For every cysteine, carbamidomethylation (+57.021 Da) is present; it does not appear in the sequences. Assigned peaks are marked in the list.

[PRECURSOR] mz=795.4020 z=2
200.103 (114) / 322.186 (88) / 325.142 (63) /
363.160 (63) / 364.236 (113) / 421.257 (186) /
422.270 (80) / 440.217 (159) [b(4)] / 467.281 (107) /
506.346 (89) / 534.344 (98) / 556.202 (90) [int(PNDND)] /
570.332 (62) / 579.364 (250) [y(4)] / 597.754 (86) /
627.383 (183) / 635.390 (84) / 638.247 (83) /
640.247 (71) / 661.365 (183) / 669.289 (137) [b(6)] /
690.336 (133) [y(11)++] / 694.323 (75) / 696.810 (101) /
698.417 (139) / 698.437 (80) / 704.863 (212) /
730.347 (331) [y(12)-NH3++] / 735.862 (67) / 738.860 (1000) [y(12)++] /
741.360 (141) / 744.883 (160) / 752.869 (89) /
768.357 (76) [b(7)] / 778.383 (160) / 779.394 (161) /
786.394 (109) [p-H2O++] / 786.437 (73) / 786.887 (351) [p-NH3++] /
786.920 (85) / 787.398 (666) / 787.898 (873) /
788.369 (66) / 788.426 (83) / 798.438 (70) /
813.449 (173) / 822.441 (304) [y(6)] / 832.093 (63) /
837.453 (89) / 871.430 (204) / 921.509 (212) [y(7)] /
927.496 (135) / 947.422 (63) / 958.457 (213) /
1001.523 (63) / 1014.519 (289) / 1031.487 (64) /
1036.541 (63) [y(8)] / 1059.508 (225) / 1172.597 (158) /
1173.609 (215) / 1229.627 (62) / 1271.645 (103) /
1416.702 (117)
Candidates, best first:
1. LPNDNDVNEIYKR - 0.99
Modifications: none; Chemical formula: C68H108N20O24; Explained intensity: 31%

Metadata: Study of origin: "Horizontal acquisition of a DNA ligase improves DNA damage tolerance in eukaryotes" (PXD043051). The biological material was derived from Adineta vaga. Recorded for this sample: material: whole animal soluble protein extract. The protease used was trypsin. Acquired on timsTOF Pro.